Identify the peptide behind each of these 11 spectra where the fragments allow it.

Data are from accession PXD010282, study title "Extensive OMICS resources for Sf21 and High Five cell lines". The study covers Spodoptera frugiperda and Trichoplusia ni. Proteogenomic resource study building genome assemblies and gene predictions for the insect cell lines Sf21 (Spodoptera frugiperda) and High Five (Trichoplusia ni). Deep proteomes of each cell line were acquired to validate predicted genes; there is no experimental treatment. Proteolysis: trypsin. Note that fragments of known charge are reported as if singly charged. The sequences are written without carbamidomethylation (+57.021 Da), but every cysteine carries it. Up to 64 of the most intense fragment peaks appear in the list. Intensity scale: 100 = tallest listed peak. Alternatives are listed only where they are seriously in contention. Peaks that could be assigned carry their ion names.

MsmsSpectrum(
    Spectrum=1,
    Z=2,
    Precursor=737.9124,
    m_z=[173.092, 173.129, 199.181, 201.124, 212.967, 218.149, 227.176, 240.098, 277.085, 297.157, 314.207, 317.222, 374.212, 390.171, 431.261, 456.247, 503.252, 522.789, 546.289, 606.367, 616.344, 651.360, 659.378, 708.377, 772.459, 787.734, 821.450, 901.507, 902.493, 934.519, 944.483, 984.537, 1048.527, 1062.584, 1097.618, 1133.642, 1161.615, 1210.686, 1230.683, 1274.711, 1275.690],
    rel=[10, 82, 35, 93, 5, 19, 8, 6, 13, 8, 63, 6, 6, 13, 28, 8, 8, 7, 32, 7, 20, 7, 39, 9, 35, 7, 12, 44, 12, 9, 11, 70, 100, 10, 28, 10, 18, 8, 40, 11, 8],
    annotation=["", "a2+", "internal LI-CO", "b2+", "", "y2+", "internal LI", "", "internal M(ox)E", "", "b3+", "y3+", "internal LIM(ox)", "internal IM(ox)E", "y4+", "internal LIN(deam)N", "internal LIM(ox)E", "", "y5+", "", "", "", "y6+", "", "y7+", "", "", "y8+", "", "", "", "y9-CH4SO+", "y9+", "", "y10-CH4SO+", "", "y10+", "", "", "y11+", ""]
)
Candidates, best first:
#1 TVLIM(ox)ELIN(deam)NVAK [probable, 95%]

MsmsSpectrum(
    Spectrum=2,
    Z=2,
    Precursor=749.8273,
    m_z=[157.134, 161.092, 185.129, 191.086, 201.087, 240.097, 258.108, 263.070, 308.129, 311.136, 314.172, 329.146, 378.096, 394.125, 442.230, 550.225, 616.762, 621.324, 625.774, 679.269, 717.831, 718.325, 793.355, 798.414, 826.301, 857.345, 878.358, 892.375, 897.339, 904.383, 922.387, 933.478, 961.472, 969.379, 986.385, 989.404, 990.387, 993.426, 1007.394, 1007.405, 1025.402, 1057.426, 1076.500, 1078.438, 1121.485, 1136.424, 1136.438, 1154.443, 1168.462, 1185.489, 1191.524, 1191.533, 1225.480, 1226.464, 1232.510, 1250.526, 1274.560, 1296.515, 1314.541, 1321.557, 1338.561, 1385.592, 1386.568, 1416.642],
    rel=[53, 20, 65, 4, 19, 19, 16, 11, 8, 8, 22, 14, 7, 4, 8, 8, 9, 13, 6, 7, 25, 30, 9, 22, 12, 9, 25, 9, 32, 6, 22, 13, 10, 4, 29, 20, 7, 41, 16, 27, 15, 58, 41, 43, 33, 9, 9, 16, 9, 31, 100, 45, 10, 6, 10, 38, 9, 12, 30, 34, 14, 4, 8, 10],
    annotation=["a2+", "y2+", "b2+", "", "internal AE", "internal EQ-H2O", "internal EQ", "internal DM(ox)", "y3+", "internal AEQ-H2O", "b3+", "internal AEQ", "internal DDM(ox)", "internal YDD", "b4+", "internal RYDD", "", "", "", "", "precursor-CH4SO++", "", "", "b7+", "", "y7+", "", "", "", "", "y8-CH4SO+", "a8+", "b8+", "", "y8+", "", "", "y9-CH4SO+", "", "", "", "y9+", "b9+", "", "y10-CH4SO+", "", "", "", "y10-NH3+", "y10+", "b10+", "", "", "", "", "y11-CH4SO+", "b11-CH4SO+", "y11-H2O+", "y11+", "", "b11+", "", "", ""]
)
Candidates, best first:
#1 LAEQAERYDDM(ox)AA [secure, 99%]

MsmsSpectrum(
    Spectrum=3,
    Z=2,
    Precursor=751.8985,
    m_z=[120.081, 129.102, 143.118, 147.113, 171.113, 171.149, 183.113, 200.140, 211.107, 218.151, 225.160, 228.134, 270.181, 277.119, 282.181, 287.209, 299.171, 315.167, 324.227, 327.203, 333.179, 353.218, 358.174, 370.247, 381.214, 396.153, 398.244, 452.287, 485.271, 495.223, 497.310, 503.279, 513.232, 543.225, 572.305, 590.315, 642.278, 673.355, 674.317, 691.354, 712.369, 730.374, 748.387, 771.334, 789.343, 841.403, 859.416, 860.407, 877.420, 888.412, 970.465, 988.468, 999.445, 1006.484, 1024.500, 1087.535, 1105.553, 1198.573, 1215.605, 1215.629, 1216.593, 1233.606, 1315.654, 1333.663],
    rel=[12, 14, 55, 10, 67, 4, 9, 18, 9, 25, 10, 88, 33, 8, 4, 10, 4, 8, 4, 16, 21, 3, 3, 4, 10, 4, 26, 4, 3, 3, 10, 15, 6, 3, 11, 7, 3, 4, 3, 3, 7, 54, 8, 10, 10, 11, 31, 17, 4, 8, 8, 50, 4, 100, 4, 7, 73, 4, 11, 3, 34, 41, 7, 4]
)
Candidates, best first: no peptide assigned

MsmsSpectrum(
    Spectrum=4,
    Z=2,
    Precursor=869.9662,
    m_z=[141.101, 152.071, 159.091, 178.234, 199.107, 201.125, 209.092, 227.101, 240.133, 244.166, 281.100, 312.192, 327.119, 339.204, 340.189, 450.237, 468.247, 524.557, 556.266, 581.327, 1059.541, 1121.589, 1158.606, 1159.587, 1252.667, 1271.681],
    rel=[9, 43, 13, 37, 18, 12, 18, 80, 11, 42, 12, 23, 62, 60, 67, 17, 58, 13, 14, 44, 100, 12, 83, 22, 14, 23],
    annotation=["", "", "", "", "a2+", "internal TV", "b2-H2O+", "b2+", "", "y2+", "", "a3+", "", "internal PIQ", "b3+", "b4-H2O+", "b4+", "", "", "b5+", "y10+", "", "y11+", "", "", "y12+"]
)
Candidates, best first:
#1 (fo)-TPIQIVGDDLTVTNPK [uncertain, 40%]

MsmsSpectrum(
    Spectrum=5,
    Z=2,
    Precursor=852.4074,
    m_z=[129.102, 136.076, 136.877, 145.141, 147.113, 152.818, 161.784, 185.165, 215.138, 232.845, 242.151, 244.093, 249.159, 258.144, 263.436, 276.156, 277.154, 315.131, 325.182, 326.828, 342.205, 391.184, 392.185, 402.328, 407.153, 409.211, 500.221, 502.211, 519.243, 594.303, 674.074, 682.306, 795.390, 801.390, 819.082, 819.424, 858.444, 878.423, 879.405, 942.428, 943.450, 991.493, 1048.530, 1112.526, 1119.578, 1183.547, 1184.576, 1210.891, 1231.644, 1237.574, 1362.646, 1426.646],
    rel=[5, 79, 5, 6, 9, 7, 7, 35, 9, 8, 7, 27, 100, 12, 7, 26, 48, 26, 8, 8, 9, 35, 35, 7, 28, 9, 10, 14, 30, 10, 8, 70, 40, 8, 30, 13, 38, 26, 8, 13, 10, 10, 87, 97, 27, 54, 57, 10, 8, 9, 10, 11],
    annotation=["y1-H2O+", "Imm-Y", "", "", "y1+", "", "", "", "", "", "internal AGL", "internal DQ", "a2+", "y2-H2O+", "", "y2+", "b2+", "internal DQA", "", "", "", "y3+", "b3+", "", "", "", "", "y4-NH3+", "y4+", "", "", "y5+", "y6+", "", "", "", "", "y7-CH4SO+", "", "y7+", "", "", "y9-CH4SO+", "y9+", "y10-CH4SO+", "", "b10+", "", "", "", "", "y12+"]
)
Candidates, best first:
#1 LYDQAGLM(ox)IYQDEK selected as M+1 [secure, 99%]

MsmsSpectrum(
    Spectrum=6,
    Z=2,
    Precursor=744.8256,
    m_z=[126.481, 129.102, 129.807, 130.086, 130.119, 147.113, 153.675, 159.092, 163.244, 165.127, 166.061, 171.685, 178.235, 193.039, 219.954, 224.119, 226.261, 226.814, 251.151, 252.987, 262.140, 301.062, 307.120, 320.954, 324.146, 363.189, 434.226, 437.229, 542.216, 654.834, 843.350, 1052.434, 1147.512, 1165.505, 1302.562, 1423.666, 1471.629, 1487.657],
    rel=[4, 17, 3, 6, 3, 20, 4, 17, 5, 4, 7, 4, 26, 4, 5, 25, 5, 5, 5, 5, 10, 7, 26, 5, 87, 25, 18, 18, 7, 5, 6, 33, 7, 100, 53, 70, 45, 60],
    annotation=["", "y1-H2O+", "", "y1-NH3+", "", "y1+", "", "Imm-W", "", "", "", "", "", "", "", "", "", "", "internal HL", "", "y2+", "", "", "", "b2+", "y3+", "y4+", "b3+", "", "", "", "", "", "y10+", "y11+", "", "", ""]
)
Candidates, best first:
#1 WHLN(deam)EDQMATDK [favoured, 80%]
#2 WHLNEDQ(deam)MATDK [outside chance, 15%]
The peaks do not settle the modification site.

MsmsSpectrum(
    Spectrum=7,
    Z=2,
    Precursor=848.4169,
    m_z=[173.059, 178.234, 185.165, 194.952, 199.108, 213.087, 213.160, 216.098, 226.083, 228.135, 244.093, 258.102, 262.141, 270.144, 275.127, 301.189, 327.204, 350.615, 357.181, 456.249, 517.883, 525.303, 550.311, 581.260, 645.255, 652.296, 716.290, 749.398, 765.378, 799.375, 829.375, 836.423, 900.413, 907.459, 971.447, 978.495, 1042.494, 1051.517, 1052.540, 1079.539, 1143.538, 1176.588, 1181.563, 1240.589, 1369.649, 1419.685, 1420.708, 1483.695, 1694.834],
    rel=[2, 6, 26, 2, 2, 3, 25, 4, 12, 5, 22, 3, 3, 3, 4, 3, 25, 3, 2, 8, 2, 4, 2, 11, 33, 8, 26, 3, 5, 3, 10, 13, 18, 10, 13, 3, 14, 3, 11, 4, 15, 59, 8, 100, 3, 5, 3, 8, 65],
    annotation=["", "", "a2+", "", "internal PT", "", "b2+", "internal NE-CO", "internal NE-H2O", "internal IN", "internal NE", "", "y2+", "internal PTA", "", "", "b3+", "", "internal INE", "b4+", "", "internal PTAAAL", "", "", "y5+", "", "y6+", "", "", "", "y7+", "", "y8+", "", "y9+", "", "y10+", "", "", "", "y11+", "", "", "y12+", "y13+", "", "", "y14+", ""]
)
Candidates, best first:
#1 VINEPTAAALAYGM(diox)DK [probable, 90%]

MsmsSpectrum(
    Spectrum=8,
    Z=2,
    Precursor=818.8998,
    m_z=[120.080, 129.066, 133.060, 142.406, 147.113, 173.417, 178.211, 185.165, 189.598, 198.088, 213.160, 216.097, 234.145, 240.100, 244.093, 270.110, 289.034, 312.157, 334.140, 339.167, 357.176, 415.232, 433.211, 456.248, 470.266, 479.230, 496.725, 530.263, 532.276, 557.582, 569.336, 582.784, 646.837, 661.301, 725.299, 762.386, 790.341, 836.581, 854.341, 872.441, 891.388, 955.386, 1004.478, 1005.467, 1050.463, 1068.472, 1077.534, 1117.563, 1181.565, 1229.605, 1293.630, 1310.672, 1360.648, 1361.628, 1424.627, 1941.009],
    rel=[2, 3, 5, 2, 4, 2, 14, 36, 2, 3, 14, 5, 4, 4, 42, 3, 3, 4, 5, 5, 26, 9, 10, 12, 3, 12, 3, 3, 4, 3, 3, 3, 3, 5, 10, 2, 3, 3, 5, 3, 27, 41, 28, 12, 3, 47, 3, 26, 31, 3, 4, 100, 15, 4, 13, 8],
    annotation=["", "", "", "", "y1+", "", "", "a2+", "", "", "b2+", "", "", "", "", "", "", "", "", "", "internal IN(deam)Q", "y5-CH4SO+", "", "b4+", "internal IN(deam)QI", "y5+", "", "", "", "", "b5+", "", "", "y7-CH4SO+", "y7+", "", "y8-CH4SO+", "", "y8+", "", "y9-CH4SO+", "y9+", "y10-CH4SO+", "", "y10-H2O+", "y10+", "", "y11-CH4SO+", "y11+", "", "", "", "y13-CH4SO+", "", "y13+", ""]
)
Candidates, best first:
#1 VIN(deam)QILTEMDGM(ox)GAK [probable, 90%]
#2 VINQ(deam)ILTEMDGM(ox)GAK [outside chance, 5%]
The peaks do not settle the modification site.

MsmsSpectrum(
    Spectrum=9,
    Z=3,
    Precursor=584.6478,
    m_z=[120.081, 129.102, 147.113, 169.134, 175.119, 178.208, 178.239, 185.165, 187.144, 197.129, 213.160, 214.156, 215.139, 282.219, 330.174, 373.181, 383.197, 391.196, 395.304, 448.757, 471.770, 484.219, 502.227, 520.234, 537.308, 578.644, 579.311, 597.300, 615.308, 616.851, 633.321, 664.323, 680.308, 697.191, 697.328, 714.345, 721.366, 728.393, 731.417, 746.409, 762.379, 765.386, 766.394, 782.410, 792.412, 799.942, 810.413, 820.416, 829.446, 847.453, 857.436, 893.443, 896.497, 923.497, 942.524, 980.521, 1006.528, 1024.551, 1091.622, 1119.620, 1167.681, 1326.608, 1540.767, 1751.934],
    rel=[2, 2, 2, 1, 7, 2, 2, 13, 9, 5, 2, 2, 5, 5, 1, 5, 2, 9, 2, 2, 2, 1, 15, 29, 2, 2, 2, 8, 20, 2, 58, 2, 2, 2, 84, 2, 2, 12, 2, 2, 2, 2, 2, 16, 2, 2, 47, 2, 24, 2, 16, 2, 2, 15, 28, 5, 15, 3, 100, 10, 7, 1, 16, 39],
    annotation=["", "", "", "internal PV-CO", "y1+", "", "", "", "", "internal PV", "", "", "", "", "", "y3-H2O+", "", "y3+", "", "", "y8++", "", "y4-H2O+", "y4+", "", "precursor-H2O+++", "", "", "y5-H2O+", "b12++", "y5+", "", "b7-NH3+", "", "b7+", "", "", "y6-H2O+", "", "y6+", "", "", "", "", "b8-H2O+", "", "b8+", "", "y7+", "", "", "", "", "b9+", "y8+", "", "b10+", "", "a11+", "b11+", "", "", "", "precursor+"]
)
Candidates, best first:
#1 GPVRDGDILT(-h2o)LLESER [outside chance, 35%]
#2 GPVRDGDILTLLE(-h2o)SER [outside chance, 30%]
#3 GPVRDGDILTLLES(-h2o)ER [outside chance, 5%]
#4 GPVRDGDILTLLESE(-h2o)R [outside chance, 5%]
The peaks do not settle the modification site.

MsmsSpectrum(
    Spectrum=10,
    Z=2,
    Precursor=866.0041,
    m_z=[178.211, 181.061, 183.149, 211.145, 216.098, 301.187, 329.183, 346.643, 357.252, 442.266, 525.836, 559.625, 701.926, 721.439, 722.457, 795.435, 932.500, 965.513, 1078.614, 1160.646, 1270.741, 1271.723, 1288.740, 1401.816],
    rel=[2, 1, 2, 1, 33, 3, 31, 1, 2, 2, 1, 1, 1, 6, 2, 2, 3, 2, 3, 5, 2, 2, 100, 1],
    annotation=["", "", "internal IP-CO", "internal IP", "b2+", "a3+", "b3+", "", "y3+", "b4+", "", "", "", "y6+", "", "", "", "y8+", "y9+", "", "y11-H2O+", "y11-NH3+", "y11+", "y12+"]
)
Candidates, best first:
#1 TNIIPIIEDARHPLK selected as M+1 [secure, 99%]

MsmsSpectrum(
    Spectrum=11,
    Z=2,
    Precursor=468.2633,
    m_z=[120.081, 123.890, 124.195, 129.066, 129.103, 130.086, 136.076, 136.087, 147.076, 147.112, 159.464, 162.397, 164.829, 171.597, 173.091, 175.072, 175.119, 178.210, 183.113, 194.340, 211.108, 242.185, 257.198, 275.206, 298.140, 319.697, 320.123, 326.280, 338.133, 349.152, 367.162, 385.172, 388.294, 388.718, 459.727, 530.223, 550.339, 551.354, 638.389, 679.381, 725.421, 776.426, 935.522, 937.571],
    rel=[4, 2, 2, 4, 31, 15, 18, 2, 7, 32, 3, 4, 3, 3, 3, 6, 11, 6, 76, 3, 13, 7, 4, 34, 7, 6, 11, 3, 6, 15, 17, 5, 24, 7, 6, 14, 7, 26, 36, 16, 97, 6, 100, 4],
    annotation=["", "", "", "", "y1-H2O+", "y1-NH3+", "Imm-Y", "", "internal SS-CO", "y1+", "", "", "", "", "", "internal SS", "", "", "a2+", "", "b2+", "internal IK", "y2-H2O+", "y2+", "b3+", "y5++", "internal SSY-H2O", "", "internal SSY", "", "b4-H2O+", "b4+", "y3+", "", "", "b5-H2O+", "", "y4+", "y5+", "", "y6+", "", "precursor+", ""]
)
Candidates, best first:
#1 (pyro)-EVSSYIKK [favoured, 75%]